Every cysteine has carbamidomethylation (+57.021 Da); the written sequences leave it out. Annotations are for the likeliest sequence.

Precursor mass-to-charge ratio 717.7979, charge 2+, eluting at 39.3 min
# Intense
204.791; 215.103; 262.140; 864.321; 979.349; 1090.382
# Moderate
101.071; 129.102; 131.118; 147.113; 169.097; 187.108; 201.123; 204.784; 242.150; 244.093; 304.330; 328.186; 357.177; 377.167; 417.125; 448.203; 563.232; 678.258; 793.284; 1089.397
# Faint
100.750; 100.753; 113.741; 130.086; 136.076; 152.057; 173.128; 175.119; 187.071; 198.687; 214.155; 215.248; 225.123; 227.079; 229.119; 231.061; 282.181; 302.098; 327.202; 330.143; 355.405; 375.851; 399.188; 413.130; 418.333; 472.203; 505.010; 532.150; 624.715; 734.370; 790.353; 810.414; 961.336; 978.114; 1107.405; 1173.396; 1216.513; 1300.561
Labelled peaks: immonium Q at 101.071 | y1-H2O+ at 129.102 | y1-NH3+ at 130.086 | y1+ at 147.113 | int. DA at 187.071 | a2+ at 187.108 | int. DL-CO at 201.123 | int. LQ-CO at 214.155 | b2+ at 215.103 | int. DL at 229.119 | int. DD at 231.061 | int. LQ at 242.150 | int. QD at 244.093 | y2+ at 262.140 | int. DAD at 302.098 | b3+ at 328.186 | int. DLQ at 357.177 | y3+ at 377.167 | int. DADD at 417.125 | y4+ at 448.203 | int. DLQD at 472.203 | y5+ at 563.232 | y6+ at 678.258 | y7+ at 793.284 | y8+ at 864.321 | y9-H2O+ at 961.336 | y9+ at 979.349 | y10-H2O+ at 1089.397 | y10-NH3+ at 1090.382 | y10+ at 1107.405
Candidates, best first:
1. VDLQDADDDADDK 0.99
Modifications: none; Theoretical neutral mass: 1433.5794 Da; Error: +1.3 ppm; Share of listed intensity explained: 72%; Bonds covered: 11 of 12; Observed mass: 1433.581 Da

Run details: Protein digestion was performed with trypsin. Instrument used: Q Exactive.